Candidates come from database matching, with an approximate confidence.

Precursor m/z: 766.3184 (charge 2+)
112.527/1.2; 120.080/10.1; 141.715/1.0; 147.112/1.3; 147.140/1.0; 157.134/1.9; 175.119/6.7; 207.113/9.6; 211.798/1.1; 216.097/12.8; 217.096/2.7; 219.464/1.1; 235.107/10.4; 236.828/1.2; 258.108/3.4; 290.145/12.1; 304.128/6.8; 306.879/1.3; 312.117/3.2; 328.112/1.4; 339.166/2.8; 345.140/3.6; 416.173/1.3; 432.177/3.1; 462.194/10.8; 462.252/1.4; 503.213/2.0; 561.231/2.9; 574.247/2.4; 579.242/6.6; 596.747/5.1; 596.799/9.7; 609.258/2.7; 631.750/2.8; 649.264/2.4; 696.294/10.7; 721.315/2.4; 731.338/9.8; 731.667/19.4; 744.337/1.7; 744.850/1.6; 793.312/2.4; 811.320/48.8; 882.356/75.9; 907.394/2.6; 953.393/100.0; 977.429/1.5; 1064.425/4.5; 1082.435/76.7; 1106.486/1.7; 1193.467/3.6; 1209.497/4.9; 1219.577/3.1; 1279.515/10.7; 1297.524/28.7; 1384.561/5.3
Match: FSSQEAAS(+27.99)SFGDDR
Certainty: 90%
Modified residues: formylation on S8 | Elemental formula: C63H90N18O27 | Theoretical neutral mass: 1530.6223 Da | Precursor error: -0.0 ppm | Bonds covered: 11 of 13 | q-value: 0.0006 | Protein's organism: Mus musculus | Order not shown by the fragments: S3-Q4, G11-D12
Assigned peaks: 120.080 (immonium F); 175.119 (y(1)); 207.113 (a(2)); 216.097 (internal SQ); 217.096 (b(2)-H2O); 235.107 (b(2)); 258.108 (internal QE); 290.145 (y(2)); 304.128 (b(3)-H2O); 345.140 (internal SQE); 416.173 (internal SQEA); 462.194 (y(4)); 561.231 (b(5)-H2O); 579.242 (b(5)); 596.747 (y(11)-H2O 2+); 609.258 (y(5)); 649.264 (y(12) 2+); 696.294 (y(6)); 721.315 (b(7)); 793.312 (y(7)-H2O); 811.320 (y(7)); 882.356 (y(8)); 953.393 (y(9)); 1064.425 (y(10)-H2O); 1082.435 (y(10)); 1193.467 (y(11)-NH3); 1279.515 (y(12)-H2O); 1297.524 (y(12)); 1384.561 (y(13))

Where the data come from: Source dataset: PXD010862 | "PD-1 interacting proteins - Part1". This sample is of Mus musculus origin. The sample: material: CD4+ effector T cells; extract: Strep-Tactin affinity purification of PD-1 complexes. Peptides were produced with trypsin as the protease. Acquisition was done on Orbitrap Fusion Lumos. The peak lists were processed by MaxQuant, which moves fragments of known charge to their 1+ m/z.